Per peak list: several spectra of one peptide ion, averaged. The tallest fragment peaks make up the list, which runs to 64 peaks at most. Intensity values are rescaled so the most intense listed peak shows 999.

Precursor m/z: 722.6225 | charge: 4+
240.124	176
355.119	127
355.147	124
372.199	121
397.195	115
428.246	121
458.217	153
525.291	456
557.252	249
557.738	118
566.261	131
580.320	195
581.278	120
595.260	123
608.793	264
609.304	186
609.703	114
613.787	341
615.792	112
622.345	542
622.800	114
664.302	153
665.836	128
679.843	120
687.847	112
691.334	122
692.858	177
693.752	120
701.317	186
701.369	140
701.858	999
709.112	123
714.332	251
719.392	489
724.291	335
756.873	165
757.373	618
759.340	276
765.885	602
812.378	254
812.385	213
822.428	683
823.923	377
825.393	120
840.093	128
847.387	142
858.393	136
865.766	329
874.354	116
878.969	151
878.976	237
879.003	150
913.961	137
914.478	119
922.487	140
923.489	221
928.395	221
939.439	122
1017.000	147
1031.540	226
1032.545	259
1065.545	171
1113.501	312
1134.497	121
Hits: {"EKPSTDTPTSSLLQN[+0.9840]QKPSQPPPPPSK": "60%", "EKPSTDTPTSSLLQNQ[+0.9840]KPSQPPPPPSK": "25%", "EKPSTDTPTSSLLQ[+0.9840]NQKPSQPPPPPSK": "15%"}
The peaks do not settle the modification site.
Interpreted peaks for the first candidate:
  240.12 b2-18
  428.25 y4
  525.29 y5
  557.25 b11-18^2
  557.74 b11-17^2
  566.26 b11^2
  580.32 y11^2
  613.79 b12-18^2
  622.35 y6
  622.80 b12^2
  692.86 y13-18^2
  701.86 y13^2
  719.39 y7
  756.87 y14-18^2
  757.37 y14-17^2
  759.34 b7
  765.89 y14^2
  822.43 y15^2
  878.98 y16^2
  913.96 y17-17^2
  914.48 y17-17^2 M+1
  922.49 y17^2
  939.44 b9-18
  1031.54 y10
  1032.55 y10 M+1
  1113.50 b11-18

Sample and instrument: The sample derives from Zea mays. Method used for fragmentation: CID.